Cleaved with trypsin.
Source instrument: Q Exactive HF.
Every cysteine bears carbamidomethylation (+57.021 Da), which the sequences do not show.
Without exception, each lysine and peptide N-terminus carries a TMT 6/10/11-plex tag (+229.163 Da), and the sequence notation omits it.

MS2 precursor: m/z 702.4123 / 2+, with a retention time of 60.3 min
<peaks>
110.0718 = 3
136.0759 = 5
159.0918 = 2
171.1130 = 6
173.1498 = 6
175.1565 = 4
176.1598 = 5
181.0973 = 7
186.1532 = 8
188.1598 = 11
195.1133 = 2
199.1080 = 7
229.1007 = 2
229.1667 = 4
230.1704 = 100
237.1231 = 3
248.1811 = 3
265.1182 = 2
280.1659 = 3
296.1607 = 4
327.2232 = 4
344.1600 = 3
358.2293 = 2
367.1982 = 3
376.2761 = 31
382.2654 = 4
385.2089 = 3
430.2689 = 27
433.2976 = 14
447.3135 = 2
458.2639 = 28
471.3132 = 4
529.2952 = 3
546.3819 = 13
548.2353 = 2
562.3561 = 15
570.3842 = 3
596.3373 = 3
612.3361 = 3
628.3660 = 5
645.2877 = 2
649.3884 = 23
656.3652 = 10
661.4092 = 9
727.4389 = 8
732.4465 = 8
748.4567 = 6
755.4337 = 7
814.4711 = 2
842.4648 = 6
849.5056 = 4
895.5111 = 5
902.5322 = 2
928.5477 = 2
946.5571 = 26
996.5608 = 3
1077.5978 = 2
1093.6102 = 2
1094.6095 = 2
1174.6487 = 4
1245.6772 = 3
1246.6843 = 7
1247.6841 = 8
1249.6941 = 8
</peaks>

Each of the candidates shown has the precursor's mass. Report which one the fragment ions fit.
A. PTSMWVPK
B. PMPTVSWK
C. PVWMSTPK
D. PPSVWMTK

B, PMPTVSWK.

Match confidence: near certain
Ion assignments:
* 230.1704 = whole tag
* 376.2761 = y1
* 458.2639 = b2
* 430.2689 = a2
* 946.5571 = y6
* 649.3884 = y3
* 562.3561 = y2
* 656.3652 = b4
* 727.4389 = a5
* 755.4337 = b5
* 748.4567 = y4
* 842.4648 = b6
* 628.3660 = a4
* 327.2232 = b1
* 849.5056 = y5
* 385.2089 = PTVS internal
* 1077.5978 = y7
* 814.4711 = a6
* 928.5477 = y6-H2O
* 159.0918 = immonium W